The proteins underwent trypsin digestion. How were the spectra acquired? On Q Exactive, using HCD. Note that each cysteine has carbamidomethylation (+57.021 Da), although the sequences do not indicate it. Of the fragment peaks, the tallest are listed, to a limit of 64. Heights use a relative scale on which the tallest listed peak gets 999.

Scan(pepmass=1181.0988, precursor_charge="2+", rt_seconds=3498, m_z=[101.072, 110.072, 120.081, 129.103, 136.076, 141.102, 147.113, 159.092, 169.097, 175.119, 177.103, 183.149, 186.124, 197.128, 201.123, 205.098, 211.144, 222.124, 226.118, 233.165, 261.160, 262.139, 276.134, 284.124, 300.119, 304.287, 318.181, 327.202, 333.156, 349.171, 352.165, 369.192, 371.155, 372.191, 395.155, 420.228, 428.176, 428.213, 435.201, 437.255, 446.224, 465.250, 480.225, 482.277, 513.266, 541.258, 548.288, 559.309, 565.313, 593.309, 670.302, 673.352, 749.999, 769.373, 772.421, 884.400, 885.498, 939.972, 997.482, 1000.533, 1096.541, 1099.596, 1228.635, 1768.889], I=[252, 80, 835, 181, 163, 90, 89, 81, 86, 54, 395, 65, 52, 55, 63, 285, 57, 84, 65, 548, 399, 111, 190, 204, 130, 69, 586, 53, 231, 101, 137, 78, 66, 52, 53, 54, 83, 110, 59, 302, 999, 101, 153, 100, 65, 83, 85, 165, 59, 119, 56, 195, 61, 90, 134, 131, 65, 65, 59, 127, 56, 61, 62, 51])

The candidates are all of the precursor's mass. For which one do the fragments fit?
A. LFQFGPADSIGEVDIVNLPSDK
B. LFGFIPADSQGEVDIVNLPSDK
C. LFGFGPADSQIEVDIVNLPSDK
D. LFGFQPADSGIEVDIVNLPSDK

Chosen: D (LFGFQPADSGIEVDIVNLPSDK).

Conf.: 99%
Labelled peaks:
  446.224 y4
  120.081 imm(F)
  318.181 b3
  233.165 a2
  261.160 b2
  177.103 int(FG-CO)
  437.255 a4
  205.098 int(FG)
  101.072 imm(Q)
  333.156 int(GFQ)
  284.124 int(PAD)
  673.352 y6
  276.134 int(FQ)
  129.103 y1-H2O
  559.309 y5
  480.225 int(FGFQ)
  352.165 int(FGF)
  772.421 y7
  300.119 int(PSD)
  1000.533 y9
  593.309 b5
  262.139 y2
  428.213 y4-H2O
  465.250 b4
  349.171 y3
  141.102 int(PA-CO)
  147.113 y1
  169.097 int(PA)
  428.176 int(PADSG)
  541.258 int(PADSGI)
  371.155 int(PADS)
  885.498 y8
  183.149 int(LP-CO)
  226.118 int(QP)
  939.972 y18-H2O++
  1228.635 y11
  1099.596 y10
  565.313 a5
  211.144 int(LP)
  327.202 int(IVN)
  1768.889 y17